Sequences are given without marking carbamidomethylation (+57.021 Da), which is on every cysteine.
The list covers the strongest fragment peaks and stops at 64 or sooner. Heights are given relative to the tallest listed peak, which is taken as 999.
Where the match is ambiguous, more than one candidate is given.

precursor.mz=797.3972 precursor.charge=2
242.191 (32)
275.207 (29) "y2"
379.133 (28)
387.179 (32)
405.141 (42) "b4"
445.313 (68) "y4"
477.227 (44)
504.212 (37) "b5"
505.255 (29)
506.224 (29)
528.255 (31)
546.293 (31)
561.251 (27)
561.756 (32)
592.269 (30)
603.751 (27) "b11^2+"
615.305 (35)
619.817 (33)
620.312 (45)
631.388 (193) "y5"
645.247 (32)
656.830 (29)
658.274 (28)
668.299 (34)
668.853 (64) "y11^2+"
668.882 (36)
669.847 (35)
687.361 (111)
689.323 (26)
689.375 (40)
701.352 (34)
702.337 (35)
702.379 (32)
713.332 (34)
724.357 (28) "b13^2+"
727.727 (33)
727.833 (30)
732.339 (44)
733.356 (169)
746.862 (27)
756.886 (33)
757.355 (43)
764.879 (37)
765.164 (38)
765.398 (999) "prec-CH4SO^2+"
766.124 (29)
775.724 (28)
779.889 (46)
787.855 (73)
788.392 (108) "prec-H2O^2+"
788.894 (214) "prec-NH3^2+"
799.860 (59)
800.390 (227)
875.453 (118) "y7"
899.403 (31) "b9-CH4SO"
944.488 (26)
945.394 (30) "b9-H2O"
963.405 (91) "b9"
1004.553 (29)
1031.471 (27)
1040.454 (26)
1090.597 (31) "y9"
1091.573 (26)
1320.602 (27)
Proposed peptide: GAEM(ox)VSKEDWGLKK - almost certain, 99%
Intensity explained: 51%
Backbone bonds with an ion: 9 of 13
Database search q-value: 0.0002
Precursor neutral mass: 1592.780 Da

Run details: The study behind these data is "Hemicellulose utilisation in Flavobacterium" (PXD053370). Sample: Flavobacterium sp. F52. Proteins were subjected to digestion with trypsin. MS/MS acquired on Orbitrap Fusion.